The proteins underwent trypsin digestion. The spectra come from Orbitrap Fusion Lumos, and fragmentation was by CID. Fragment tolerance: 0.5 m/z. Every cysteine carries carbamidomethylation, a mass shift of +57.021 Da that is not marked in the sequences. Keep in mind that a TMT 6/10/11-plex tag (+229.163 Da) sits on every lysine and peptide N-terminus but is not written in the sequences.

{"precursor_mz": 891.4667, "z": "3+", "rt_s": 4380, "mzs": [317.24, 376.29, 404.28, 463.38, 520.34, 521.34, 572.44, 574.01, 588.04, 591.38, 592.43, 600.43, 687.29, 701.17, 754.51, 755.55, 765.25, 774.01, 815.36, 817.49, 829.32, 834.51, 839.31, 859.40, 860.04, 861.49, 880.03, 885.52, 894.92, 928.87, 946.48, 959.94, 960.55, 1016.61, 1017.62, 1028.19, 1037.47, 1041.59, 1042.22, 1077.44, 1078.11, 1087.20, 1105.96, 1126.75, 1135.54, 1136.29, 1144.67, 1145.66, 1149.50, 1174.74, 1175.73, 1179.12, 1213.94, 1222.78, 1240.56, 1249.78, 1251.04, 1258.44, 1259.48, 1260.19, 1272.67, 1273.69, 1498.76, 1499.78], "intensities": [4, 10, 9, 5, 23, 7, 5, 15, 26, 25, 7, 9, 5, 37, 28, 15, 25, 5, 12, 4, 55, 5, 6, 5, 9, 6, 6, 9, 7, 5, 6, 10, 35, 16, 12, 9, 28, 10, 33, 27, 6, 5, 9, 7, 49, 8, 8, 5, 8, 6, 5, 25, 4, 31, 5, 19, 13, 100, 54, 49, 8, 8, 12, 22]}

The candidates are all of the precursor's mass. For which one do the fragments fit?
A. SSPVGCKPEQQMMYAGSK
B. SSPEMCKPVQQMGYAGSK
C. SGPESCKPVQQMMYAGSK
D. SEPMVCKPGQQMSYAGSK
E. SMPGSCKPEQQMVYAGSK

Which one? A, SSPVGCKPEQQMMYAGSK.

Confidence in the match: 99%
Peak annotations: 317.24 (b1); 376.29 (y1); 404.28 (b2); 463.38 (y2); 520.34 (y3); 521.34 (y3 M+1); 572.44 (a4); 588.04 (b7 2+); 591.38 (y4); 592.43 (y4 M+1); 600.43 (b4); 701.17 (b9 2+); 754.51 (y5); 755.55 (y5 M+1); 765.25 (b10 2+); 817.49 (b6); 829.32 (b11 2+); 885.52 (y6); 928.87 (y12 2+); 959.94 (b13 2+); 1016.61 (y7); 1017.62 (y7 M+1); 1028.19 (y14-H2O 2+); 1037.47 (y14 2+); 1041.59 (b14 2+); 1077.44 (b15 2+ or y15-H2O 2+); 1105.96 (b16 2+); 1135.54 (y16 2+); 1144.67 (y8); 1145.66 (y8 M+1); 1174.74 (b7); 1175.73 (b7 M+1); 1272.67 (y9); 1498.76 (y11)